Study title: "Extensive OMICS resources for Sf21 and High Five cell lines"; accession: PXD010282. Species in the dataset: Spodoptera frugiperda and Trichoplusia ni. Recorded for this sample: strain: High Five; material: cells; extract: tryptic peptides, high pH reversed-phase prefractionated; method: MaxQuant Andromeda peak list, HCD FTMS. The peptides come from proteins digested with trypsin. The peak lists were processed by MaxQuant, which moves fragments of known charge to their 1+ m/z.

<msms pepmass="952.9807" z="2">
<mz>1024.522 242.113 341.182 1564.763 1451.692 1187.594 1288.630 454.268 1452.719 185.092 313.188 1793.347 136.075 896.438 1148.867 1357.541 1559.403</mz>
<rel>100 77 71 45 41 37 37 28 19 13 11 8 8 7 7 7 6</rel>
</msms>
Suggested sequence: (+42.01)-AAGVLYTYPENFRAYK - 90%
Modified residues: acetylation on the N-terminus
Share of listed intensity explained: 89%
Backbone bonds with an ion: 7 of 15
Residues whose order the peaks leave open: A1-A2, P9-K16
Ions assigned:
mz,ion
136.075,Y immonium
185.092,b2+
242.113,b3+
313.188,a4+
341.182,b4+
454.268,b5+
1024.522,y8+
1187.594,y9+
1288.630,y10+
1451.692,y11+
1564.763,y12+